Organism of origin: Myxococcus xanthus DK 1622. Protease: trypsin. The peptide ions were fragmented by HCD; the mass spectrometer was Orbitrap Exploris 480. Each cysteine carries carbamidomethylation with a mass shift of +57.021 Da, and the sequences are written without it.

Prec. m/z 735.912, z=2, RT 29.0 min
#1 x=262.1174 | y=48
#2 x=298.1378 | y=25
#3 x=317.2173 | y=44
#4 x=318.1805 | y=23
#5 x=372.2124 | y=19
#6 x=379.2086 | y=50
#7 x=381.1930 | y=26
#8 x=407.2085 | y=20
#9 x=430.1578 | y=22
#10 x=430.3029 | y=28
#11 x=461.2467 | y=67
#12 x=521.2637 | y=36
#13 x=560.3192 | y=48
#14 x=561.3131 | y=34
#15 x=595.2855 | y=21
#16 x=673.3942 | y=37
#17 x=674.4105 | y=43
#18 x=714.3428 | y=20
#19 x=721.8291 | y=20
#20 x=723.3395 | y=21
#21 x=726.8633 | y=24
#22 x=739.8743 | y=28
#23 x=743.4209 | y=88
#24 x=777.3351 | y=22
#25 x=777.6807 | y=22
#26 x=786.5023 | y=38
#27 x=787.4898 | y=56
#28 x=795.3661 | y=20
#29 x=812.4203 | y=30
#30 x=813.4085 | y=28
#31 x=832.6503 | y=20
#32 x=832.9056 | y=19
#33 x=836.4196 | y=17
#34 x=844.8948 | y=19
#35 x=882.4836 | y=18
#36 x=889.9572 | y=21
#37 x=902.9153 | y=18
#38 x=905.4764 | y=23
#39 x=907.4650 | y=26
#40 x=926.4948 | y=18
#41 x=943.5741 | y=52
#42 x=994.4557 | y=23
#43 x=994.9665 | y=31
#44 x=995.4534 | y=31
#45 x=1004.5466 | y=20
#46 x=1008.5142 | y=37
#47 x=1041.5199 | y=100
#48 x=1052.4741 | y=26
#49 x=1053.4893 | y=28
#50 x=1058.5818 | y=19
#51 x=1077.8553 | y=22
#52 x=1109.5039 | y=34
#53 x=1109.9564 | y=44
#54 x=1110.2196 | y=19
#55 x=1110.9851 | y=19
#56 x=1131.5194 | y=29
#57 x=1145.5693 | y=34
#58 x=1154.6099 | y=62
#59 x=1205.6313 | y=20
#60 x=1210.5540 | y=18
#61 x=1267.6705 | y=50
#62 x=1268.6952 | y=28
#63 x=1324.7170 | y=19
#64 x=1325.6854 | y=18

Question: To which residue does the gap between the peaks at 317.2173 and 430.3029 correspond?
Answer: For a gap of 113.0856, the match is leucine or isoleucine (L/I), with residue mass 113.0841.

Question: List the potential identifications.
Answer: AREVEEVIDILGK
Est. probability: 99%
Competing matches: none

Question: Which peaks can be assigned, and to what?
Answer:
317.22	y3
407.21	b7++
430.30	y4
521.26	b9++
714.34	b6
813.41	b7
926.49	b8
1041.52	b9
1154.61	b10
1324.72	b12
Another precursor seems to contribute: GFGFIAQDDGGADVFCHHTAIQTDGFR, charge 4, m/z 735.58; its peaks: b3 262.12, y3 379.21, y5 595.29, y6 723.34, y8 907.47, y9 1008.51, y10 1145.57